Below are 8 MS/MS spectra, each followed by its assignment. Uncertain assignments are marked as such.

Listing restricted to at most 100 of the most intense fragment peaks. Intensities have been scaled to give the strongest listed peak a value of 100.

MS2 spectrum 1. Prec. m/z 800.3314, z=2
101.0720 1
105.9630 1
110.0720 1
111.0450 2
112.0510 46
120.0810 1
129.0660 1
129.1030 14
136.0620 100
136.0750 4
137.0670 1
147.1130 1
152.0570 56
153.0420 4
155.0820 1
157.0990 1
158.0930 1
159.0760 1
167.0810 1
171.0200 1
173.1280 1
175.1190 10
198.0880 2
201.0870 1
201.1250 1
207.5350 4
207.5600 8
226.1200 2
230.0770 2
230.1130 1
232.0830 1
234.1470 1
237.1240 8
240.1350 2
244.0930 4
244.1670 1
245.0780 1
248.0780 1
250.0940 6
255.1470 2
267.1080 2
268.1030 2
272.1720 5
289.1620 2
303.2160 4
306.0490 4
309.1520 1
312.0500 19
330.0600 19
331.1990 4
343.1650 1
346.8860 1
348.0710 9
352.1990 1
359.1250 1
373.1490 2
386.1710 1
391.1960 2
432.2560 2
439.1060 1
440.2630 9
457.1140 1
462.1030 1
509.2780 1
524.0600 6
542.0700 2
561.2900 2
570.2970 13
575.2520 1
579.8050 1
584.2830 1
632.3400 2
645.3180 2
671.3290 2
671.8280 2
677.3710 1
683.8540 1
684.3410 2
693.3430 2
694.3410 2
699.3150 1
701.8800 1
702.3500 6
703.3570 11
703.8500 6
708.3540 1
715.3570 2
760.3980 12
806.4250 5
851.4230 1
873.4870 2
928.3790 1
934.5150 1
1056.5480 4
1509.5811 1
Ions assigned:
* 175.1190 = y1
* 303.2160 = y2
* 432.2560 = y3
* 561.2900 = y4
* 632.3400 = y5
* 760.3980 = y7
* 873.4870 = y8
* 158.0930 = y1-NH3
* 1056.5480 = y11-H3PO4
* 136.0750 = imm. Y
Best match: T(ph)YTGGS(ph)IGAAEEKR
Reliability: 0.45
Other contenders: T(ph)YT(ph)GGSIGAAEEKR (confidence 0.25); T(ph)Y(ph)TGGSIGAAEEKR (confidence 0.10); other (confidence 0.20)
Too few site-determining ions to place the modification firmly.

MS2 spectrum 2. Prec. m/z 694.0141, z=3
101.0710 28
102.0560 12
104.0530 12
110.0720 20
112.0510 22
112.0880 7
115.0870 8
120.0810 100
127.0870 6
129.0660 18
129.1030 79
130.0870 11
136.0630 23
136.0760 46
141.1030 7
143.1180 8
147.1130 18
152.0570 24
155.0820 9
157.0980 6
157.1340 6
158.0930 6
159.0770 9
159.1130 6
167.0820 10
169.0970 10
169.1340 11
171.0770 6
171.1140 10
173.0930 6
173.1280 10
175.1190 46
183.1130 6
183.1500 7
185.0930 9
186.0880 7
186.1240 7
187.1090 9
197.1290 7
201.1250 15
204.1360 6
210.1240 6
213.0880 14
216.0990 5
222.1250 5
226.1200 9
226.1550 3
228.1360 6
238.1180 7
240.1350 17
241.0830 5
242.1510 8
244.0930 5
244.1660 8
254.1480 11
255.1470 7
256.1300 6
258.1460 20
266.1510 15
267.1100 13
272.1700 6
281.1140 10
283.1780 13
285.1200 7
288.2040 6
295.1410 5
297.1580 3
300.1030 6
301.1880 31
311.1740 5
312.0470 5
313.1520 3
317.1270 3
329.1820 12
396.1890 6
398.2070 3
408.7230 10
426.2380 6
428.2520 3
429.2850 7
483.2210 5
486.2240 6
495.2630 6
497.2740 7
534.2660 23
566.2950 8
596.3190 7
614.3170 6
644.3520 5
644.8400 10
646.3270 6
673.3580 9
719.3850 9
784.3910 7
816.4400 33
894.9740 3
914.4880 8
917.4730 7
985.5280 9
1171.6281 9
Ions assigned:
* 147.1130 = y1
* 204.1360 = y2
* 301.1880 = y3
* 429.2850 = y4
* 673.3580 = y6
* 914.4880 = y8
* 985.5280 = y9
* 1171.6281 = y11
* 129.0660 = b2
* 216.0990 = b3
* 129.1030 = y1-H2O
* 130.0870 = y1-NH3
* 186.1240 = y2-H2O
* 187.1090 = y2-NH3
* 283.1780 = y3-H2O
* 784.3910 = y7-NH3
* 285.1200 = b4-H3PO4
* 101.0710 = a2
* 102.0560 = imm. E
Best match: GASS(ph)VSAVAVSVALQDEKPGK
Reliability: 0.45
Other contenders: GASSVS(ph)AVAVSVALQDEKPGK (confidence 0.35); GASSVSAVAVS(ph)VALQDEKPGK (confidence 0.10); GAS(ph)SVSAVAVSVALQDEKPGK (confidence 0.05)
Too few site-determining ions to place the modification firmly.

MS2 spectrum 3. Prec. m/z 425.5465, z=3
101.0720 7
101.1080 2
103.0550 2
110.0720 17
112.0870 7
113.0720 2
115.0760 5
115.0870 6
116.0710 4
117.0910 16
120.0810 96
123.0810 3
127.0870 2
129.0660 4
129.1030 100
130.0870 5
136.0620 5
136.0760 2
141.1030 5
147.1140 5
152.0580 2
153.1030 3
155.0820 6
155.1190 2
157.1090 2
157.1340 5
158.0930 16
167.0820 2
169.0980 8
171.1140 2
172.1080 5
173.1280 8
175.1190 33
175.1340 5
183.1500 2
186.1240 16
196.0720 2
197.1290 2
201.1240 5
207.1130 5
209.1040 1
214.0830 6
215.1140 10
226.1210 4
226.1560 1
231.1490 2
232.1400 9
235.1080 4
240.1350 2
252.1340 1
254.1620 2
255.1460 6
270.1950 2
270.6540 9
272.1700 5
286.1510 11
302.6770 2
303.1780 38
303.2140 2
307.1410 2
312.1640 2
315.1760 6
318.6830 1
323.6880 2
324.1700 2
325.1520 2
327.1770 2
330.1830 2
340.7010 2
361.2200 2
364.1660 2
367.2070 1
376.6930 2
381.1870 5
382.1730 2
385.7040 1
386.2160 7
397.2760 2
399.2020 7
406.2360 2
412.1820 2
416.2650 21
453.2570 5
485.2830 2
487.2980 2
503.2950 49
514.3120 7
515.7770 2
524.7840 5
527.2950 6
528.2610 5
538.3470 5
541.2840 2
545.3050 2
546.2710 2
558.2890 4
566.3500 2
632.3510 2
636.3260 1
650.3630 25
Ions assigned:
* 175.1190 = y1
* 232.1400 = y2
* 303.1780 = y3
* 416.2650 = y4
* 503.2950 = y5
* 650.3630 = y6
* 186.1240 = b2
* 157.1090 = y1-H2O
* 158.0930 = y1-NH3
* 215.1140 = y2-NH3
* 286.1510 = y3-NH3
* 485.2830 = y5-H2O
* 632.3510 = y6-H2O
* 524.7840 = y11-H3PO4++
* 169.0980 = b2-NH3
* 255.1460 = b3-H3PO4
* 399.2020 = b5-H3PO4
* 527.2950 = b6-H3PO4
* 101.1080 = a1
* 101.0720 = int. AG-CO
* 129.0660 = int. AG
* 173.1280 = int. SL-CO
* 201.1240 = int. SL
* 207.1130 = int. FS-CO
* 235.1080 = int. FS
* 112.0870 = imm. R-NH3
* 120.0810 = imm. F
Best match: KGS(ph)SGKFSLAGR
Reliability: 0.70
Other contenders: KGSS(ph)GKFSLAGR (confidence 0.30)
Too few site-determining ions to place the modification firmly.

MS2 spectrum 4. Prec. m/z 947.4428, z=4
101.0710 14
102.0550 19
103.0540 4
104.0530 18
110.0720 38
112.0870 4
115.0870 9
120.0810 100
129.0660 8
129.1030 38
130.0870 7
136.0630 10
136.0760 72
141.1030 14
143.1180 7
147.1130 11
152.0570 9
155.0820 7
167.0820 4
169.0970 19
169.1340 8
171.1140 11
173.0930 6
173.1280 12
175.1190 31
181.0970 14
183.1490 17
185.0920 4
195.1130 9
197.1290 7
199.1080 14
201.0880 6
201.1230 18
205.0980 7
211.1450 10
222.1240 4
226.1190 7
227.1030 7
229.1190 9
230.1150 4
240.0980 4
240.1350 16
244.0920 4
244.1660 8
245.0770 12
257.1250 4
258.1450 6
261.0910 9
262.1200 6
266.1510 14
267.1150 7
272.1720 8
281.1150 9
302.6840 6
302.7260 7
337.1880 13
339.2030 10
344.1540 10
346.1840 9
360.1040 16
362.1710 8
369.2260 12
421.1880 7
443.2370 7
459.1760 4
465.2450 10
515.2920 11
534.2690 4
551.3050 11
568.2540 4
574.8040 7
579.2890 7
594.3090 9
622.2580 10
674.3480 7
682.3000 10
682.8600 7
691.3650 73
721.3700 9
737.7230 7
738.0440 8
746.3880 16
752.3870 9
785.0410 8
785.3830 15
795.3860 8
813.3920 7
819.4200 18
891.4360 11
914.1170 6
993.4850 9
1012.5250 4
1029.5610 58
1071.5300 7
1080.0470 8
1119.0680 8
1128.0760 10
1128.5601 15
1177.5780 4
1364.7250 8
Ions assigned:
* 175.1190 = y1
* 594.3090 = y5
* 691.3650 = y6
* 346.1840 = y6++
* 819.4200 = y7
* 1029.5610 = y9
* 515.2920 = y9++
* 1364.7250 = y12
* 682.8600 = y12++
* 785.0410 = y21+++
* 205.0980 = b2
* 579.2890 = b6
* 813.3920 = b8
* 674.3480 = y6-NH3
* 1012.5250 = y9-NH3
* 1128.0760 = y21-H3PO4++
* 795.3860 = b8-H2O
* 993.4850 = b10-H2O
* 141.1030 = int. PA-CO
* 143.1180 = int. GI-CO
* 155.0820 = int. PG
* 169.0970 = int. PA
* 171.1140 = int. GI
* 173.1280 = int. IS-CO
* 181.0970 = int. PT-H2O
* 183.1490 = int. PI-CO
* 195.1130 = int. PP
* 199.1080 = int. PT
* 201.1230 = int. IS
* 211.1450 = int. PI
* 226.1190 = int. QP
* 227.1030 = int. EP
* 230.1150 = int. QT
* 240.1350 = int. PAA
* 257.1250 = int. QQ
* 258.1450 = int. GIS
* 261.0910 = int. ME
* 262.1200 = int. GFG
* 266.1510 = int. PPA
* 337.1880 = int. PPAA
* 339.2030 = int. PIQ
* 362.1710 = int. PTY
* 465.2450 = int. PPAAQ
* 622.2580 = int. PTYME
* 101.0710 = imm. Q
* 102.0550 = imm. E
* 104.0530 = imm. M
* 110.0720 = imm. H
* 112.0870 = imm. R-NH3
* 120.0810 = imm. F
* 136.0760 = imm. Y
Best match: FGFGGISFPTYMEPPAAQQQTS(ph)PTHPIQPPGHQR
Reliability: 0.40
Other contenders: FGFGGISFPTY(ph)MEPPAAQQQTSPTHPIQPPGHQR (confidence 0.25); FGFGGISFPTYMEPPAAQQQT(ph)SPTHPIQPPGHQR (confidence 0.15); other (confidence 0.20)
Too few site-determining ions to place the modification firmly.

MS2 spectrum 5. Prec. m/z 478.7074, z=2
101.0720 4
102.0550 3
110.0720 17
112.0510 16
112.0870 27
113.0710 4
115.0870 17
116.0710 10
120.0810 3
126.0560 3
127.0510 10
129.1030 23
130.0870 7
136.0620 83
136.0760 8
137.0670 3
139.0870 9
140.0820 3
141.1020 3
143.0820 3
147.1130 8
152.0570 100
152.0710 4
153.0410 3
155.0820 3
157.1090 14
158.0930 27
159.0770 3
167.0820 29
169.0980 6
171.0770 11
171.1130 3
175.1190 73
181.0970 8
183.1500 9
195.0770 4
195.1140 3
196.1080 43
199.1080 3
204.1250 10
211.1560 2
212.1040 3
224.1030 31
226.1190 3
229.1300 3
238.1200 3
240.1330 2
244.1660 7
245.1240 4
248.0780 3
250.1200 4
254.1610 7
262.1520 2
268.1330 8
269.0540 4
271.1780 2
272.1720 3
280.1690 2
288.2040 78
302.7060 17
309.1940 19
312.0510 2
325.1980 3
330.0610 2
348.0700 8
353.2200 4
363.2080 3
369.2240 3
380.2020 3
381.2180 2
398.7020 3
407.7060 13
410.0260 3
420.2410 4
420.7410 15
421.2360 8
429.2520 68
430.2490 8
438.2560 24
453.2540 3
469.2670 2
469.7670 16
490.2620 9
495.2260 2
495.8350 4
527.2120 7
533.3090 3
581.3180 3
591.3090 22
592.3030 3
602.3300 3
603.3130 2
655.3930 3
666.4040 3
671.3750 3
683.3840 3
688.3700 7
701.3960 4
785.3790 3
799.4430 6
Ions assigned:
* 175.1190 = y1
* 288.2040 = y2
* 490.2620 = y4
* 591.3090 = y5
* 688.3700 = y6
* 269.0540 = b2
* 157.1090 = y1-H2O
* 158.0930 = y1-NH3
* 271.1780 = y2-NH3
* 171.0770 = b2-H3PO4
* 268.1330 = b3-H3PO4
* 112.0870 = imm. R-NH3
Best match: TS(ph)PTSDIR
Reliability: 0.90
Other contenders: T(ph)SPTSDIR (confidence 0.05)
Too few site-determining ions to place the modification firmly.

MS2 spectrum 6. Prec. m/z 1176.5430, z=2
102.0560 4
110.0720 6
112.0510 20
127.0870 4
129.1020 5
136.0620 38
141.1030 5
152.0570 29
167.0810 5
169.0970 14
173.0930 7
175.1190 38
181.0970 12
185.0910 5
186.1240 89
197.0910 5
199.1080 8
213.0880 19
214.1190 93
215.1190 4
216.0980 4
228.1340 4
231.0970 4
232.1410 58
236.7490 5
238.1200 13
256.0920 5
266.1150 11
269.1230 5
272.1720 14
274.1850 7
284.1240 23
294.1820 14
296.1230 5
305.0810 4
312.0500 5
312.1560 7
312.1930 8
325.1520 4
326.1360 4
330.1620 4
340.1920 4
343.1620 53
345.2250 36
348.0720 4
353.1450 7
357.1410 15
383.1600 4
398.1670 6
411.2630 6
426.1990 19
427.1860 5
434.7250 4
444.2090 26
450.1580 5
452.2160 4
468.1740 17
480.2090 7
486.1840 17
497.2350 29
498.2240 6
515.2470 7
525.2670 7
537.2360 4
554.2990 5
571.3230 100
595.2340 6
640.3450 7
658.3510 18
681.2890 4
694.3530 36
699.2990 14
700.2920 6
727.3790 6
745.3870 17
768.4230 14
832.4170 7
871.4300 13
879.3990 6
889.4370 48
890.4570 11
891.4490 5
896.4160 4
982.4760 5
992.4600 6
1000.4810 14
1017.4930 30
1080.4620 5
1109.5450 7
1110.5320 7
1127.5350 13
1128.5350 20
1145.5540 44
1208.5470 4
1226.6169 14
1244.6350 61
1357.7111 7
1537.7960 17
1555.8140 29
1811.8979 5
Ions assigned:
* 175.1190 = y1
* 232.1410 = y2
* 345.2250 = y3
* 571.3230 = y5
* 658.3510 = y6
* 745.3870 = y7
* 832.4170 = y8
* 889.4370 = y9
* 1017.4930 = y10
* 1145.5540 = y11
* 1244.6350 = y12
* 1357.7111 = y13
* 1555.8140 = y15
* 214.1190 = b2
* 343.1620 = b3
* 444.2090 = b4
* 515.2470 = b5
* 554.2990 = y5-NH3
* 640.3450 = y6-H2O
* 727.3790 = y7-H2O
* 871.4300 = y9-H2O
* 1000.4810 = y10-NH3
* 1128.5350 = y11-NH3
* 1226.6169 = y12-H2O
* 1537.7960 = y15-H2O
* 197.0910 = b2-NH3
* 325.1520 = b3-H2O
* 326.1360 = b3-NH3
* 426.1990 = b4-H2O
* 427.1860 = b4-NH3
* 497.2350 = b5-H2O
* 498.2240 = b5-NH3
* 699.2990 = b7-H3PO4
* 1109.5450 = b11-H3PO4
* 186.1240 = a2
* 167.0810 = int. SP-H2O
* 173.0930 = int. TA
* 181.0970 = int. PT-H2O
* 185.0910 = int. SP
* 199.1080 = int. PT
* 213.0880 = int. DP
* 228.1340 = int. VQ
* 231.0970 = int. ET
* 294.1820 = int. PTI-H2O
* 312.1930 = int. PTI
* 411.2630 = int. PTIV
* 102.0560 = imm. E
Best match: NVETAS(ph)DPTIVQQGSSSPELGR
Reliability: 0.98

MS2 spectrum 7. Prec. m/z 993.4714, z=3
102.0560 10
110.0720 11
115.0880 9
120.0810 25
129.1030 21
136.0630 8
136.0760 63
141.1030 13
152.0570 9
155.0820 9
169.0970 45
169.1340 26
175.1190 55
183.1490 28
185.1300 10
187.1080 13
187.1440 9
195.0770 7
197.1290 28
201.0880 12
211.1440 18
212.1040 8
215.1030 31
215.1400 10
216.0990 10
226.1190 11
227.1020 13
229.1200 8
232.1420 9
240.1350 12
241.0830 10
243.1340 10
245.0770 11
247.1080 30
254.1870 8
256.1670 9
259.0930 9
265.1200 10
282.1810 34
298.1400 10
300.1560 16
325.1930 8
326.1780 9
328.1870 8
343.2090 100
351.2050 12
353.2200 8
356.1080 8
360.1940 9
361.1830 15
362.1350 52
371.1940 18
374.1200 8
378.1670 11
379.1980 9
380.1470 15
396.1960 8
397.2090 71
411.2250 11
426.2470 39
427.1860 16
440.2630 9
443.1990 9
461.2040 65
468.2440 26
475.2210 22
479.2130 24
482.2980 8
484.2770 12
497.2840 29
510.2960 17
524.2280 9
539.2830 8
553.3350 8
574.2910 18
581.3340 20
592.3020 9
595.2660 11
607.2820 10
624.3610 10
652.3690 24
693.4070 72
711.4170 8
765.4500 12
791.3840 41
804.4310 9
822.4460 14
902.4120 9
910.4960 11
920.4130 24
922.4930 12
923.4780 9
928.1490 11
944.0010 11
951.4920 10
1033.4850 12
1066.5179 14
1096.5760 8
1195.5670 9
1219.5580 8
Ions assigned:
* 175.1190 = y1
* 343.2090 = y3
* 524.2280 = y4
* 595.2660 = y5
* 791.3840 = y7
* 396.1960 = y7++
* 920.4130 = y8
* 215.1030 = b2
* 378.1670 = b3
* 479.2130 = b4
* 592.3020 = b5
* 326.1780 = y3-NH3
* 426.2470 = y4-H3PO4
* 497.2840 = y5-H3PO4
* 693.4070 = y7-H3PO4
* 822.4460 = y8-H3PO4
* 902.4120 = y8-H2O
* 951.4920 = y9-H3PO4
* 1066.5179 = y10-H3PO4
* 1195.5670 = y11-H3PO4
* 461.2040 = b4-H2O
* 574.2910 = b5-H2O
* 187.1080 = a2
* 256.1670 = int. LAA
* 282.1810 = int. IPA
* 300.1560 = int. AID
* 356.1080 = int. EED-H2O
* 362.1350 = int. DYT-H2O
* 371.1940 = int. DLAA
* 374.1200 = int. EED
* 380.1470 = int. DYT
* 397.2090 = int. PAID
* 510.2960 = int. PAIDL
* 581.3340 = int. PAIDLA
* 102.0560 = imm. E
* 136.0760 = imm. Y
Best match: VDYTIPAIDLAALEAEEDEEPVAT(ph)PAR
Reliability: 0.99

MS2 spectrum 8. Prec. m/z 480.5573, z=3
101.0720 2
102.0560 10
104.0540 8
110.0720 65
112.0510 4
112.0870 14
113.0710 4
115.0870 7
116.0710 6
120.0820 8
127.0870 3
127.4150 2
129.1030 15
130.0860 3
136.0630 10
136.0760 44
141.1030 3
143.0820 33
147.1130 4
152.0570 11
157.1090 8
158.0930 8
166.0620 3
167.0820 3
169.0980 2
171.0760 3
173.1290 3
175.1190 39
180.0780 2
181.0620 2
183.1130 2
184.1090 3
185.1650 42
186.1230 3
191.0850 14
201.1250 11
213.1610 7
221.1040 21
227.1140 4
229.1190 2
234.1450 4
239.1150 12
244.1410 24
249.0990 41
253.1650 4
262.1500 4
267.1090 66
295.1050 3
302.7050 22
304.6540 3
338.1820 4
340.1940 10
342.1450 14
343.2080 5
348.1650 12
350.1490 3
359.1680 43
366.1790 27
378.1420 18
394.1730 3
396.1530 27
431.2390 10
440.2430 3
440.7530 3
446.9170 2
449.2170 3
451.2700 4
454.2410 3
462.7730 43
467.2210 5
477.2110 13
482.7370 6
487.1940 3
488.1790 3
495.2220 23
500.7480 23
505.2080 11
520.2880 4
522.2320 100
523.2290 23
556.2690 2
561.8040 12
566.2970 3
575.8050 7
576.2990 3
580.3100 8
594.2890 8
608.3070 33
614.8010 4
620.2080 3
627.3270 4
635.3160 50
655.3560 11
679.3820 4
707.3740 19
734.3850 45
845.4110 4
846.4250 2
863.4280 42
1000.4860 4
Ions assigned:
* 175.1190 = y1
* 620.2080 = y4
* 213.1610 = b2
* 608.3070 = b5
* 304.6540 = b5++
* 707.3740 = b6
* 157.1090 = y1-H2O
* 158.0930 = y1-NH3
* 244.1410 = y2-H3PO4
* 359.1680 = y3-H3PO4
* 522.2320 = y4-H3PO4
* 635.3160 = y5-H3PO4
* 734.3850 = y6-H3PO4
* 863.4280 = y7-H3PO4
* 1000.4860 = y8-H3PO4
* 500.7480 = y8-H3PO4++
* 614.8010 = y10-H3PO4++
* 185.1650 = a2
* 580.3100 = a5
* 679.3820 = a6
* 201.1250 = int. VE-CO
* 229.1190 = int. VE
* 239.1150 = int. EH-CO
* 249.0990 = int. EH-H2O
* 267.1090 = int. EH
* 348.1650 = int. VEH-H2O
* 366.1790 = int. VEH
* 378.1420 = int. EHE-H2O
* 396.1530 = int. EHE
* 495.2220 = int. VEHE
* 102.0560 = imm. E
* 110.0720 = imm. H
* 112.0870 = imm. R-NH3
* 136.0760 = imm. Y
Best match: IVEHEVIYDS(ph)R
Reliability: 0.99

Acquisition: The sample material stems from Neurospora crassa. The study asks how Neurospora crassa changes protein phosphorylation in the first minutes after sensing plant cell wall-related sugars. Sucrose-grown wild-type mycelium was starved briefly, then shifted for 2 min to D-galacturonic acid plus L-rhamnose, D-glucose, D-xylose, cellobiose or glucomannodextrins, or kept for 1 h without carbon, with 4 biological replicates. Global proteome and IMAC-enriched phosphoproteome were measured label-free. Protease for the digest: trypsin. The data come from Q Exactive.